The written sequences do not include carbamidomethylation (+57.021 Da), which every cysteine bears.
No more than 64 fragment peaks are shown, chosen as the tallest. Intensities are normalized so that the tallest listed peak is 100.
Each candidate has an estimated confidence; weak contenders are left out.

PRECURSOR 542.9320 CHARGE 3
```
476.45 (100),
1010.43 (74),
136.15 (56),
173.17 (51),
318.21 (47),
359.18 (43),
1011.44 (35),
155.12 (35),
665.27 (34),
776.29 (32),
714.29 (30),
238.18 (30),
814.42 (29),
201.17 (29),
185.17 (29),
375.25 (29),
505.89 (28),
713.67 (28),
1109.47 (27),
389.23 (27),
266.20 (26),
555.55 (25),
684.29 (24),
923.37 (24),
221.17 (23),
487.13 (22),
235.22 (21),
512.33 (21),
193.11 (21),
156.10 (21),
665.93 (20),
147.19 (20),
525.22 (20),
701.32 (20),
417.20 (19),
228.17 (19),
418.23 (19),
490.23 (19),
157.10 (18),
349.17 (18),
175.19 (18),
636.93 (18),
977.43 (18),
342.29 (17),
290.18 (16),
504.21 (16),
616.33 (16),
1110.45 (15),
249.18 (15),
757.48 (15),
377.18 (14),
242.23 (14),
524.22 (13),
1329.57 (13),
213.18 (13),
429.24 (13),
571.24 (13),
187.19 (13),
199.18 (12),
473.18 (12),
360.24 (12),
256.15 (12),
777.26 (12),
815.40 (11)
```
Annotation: 147.19 (y1); 359.18 (y3); 487.13 (y4); 616.33 (y5); 776.29 (y6); 923.37 (y7); 1010.43 (y8); 505.89 (y8++); 1109.47 (y9); 555.55 (y9++); 636.93 (y10++); 1329.57 (y11); 665.27 (y11++); 714.29 (y12++); 476.45 (y12+++); 757.48 (y13++); 201.17 (b2); 571.24 (b10++); 417.20 (b8-H2O++); 173.17 (a2); 490.23 (a5); 136.15 (imm(Y)); 360.24 (y3 isotope); 777.26 (y6 isotope); 1110.45 (y9 isotope)
Putative peptide: ISPGYVSFCEKPDK - 0.99
Modifications: only the fixed ones | Formula: C73H111N17O23S | Monoisotopic mass: 1625.7759 Da | Explained intensity: 48% | Bond coverage: 12 of 13 | Residues whose order the peaks leave open: P12-D13

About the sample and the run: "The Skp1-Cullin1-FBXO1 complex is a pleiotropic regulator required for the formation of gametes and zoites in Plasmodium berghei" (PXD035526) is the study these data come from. Sampled organism(s): Plasmodium berghei anka. The sample: strain: ANKA; extract: anti-HA co-immunoprecipitation. Low-resolution MS/MS; allow 0.5 m/z on fragment masses.